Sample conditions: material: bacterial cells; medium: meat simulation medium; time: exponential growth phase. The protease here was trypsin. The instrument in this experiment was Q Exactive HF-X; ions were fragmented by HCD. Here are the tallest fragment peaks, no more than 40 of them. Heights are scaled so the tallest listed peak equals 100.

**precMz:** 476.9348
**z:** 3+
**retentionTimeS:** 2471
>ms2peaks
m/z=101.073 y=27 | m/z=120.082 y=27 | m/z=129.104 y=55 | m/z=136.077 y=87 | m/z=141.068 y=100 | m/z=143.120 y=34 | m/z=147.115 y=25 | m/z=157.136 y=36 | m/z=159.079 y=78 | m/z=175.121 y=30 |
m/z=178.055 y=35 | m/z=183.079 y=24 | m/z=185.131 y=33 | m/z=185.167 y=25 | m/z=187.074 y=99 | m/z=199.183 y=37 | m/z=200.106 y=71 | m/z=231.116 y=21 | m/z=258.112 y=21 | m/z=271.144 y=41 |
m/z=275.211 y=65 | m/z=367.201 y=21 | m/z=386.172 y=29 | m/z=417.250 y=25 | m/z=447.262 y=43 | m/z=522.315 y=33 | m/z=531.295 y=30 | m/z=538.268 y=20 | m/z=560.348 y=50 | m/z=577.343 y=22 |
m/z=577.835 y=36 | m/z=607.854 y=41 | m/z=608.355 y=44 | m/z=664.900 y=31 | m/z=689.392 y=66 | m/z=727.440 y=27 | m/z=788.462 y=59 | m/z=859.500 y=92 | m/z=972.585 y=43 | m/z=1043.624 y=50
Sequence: ADAQALAVELGDKK (very high, 99%)
Modified residues: none | Elemental formula: C61H105N17O22 | Precursor error: +14.4 ppm | Matched intensity: 62% | Cleavages seen: 11 of 13 | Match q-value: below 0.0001
Assignments: 101.073 [Imm-Q]; 129.104 [y1-18]; 147.115 [y1]; 157.136 [int(AL-28)]; 159.079 [a2]; 185.131 [int(AL)]; 187.074 [b2]; 200.106 [int(AQ)]; 258.112 [b3]; 271.144 [int(AQA)]; 275.211 [y2]; 386.172 [b4]; 447.262 [y4]; 522.315 [y10^2]; 560.348 [y5]; 577.343 [y11-18^2]; 577.835 [y11-17^2]; 689.392 [y6]; 788.462 [y7]; 859.500 [y8]; 972.585 [y9]; 1043.624 [y10]